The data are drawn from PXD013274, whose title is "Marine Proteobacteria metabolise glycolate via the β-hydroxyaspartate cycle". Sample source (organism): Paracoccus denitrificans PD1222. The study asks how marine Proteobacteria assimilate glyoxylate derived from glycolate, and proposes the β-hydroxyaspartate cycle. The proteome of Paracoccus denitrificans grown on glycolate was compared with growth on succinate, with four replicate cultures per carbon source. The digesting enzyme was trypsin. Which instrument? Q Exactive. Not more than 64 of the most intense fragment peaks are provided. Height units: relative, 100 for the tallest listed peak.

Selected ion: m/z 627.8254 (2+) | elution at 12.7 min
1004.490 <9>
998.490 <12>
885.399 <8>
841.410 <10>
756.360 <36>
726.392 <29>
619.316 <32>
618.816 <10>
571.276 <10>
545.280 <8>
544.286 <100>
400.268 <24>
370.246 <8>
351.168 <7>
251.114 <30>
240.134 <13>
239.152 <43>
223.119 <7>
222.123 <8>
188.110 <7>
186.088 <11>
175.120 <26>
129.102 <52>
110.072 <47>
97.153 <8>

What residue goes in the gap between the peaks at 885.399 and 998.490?
Spacing 113.091 -> leucine or isoleucine (L/I), residue mass 113.084.

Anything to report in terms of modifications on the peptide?
No, there is none to report.

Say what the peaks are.
175.120 y1, 186.088 int. NA, 239.152 b2-H2O, 240.134 b2-NH3, 370.246 b3, 544.286 y5, 618.816 precursor-H2O^2, 619.316 precursor-NH3^2, 756.360 y7, 885.399 y8, 998.490 y9

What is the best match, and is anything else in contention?
QKIEPDPSNAR
Confidence: 0.99

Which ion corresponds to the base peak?
The peak at m/z 544.286 belongs to y5, i.e. the last 5 residues (PSNAR), charge 1+.

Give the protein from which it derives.
Two component transcriptional regulator, winged helix family (Pden_2374, A1B4M0), residues 205 to 215.